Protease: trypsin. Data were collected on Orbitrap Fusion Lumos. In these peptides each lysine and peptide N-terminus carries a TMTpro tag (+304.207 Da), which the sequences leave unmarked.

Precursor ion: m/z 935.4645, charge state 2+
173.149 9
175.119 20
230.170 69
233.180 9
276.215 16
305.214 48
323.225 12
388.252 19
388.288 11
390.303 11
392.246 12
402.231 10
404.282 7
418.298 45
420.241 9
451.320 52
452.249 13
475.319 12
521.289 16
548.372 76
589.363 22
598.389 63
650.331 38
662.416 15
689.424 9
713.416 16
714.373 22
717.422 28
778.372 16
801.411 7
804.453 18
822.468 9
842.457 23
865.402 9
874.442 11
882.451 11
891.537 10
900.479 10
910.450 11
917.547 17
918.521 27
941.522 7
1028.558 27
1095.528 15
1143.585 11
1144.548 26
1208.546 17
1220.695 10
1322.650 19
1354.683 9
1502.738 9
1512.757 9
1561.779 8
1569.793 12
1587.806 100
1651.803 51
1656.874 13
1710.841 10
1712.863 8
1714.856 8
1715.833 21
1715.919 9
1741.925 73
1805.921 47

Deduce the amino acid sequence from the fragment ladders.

Precursor neutral mass is 1868.914 Da (m/z 935.4645, charge state 2+).

Take water plus a proton (19.018) as the start and read the y series from the C-terminus:
y1 451.320: +432.302 = K(+304.21)
y2 598.389: +147.069 = F
y3 713.416: +115.027 = D
y4 842.457: +129.041 = E
y5 941.522: +99.065 = V
y6 1028.558: +87.036 = S
y7 1143.585: +115.027 = D
Subtracting the last y ion from MH+: 726.34 = residues not identified by this step

That gives [gap 726.34]DSVEDFK; these steps do not settle the rest.

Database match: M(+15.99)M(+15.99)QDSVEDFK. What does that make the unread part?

726.34: (+304.21)-M(+15.99)M(+15.99)Q, 726.337 by calculation
Peptide mass: 1868.915 Da (calculated).

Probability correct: 99%
Labelled peaks: 305.214 -> cleaved tag, 451.320 -> y1, 452.249 -> b1, 598.389 -> y2, 713.416 -> y3, 778.372 -> b4-CH4SO, 842.457 -> y4, 865.402 -> b5-CH4SO, 941.522 -> y5, 1028.558 -> y6, 1143.585 -> y7, 1208.546 -> b8-CH4SO, 1354.683 -> y9-CH4SO